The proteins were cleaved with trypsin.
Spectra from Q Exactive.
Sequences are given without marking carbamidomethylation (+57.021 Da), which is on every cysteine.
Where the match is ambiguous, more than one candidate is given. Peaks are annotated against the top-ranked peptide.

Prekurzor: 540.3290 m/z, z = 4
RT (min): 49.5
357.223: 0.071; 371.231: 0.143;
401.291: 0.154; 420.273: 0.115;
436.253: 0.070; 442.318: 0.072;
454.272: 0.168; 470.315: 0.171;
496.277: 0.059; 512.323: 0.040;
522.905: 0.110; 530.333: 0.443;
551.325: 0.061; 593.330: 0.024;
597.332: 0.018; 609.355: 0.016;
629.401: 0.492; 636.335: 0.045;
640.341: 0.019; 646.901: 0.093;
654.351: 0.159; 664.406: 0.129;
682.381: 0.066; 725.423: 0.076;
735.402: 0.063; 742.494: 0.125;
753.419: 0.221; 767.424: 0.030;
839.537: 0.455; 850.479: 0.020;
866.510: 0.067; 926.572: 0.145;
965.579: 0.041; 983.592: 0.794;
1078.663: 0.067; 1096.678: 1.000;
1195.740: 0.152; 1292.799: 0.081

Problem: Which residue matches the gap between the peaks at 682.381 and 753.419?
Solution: Here the gap is 71.038, a match for alanine (A) with its residue mass of 71.037.

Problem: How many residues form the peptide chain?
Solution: It contains 21 residues.

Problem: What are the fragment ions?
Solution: 401.291 is y3 +LLR, 530.333 is y4 +E, 629.401 is y5 +V, 742.494 is y6 +L, 839.537 is y7 +P, 420.273 is y7^2, 926.572 is y8 +S, 983.592 is y9 +G, 1096.678 is y10 +I, 1195.740 is y11 +V, 1292.799 is y12 +P, 646.901 is y12^2, 371.231 is b4, 682.381 is b7 +VPD, 753.419 is b8 +A, 866.510 is b9 +I, 512.323 is y4-18, 965.579 is y9-18, 1078.663 is y10-18, 735.402 is b8-18, 725.423 is a8, 454.272 is internal-PVIGS, 551.325 is internal-PVIGSP, 593.330 is internal-PDAIPV

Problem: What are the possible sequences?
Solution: IVTGVPDAIPVIGSPLVELLR
Confidence: 99%

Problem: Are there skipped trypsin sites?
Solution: The peptide contains none.

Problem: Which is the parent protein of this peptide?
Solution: Cytochrome b6 (petB, P56773), residues 150 to 170.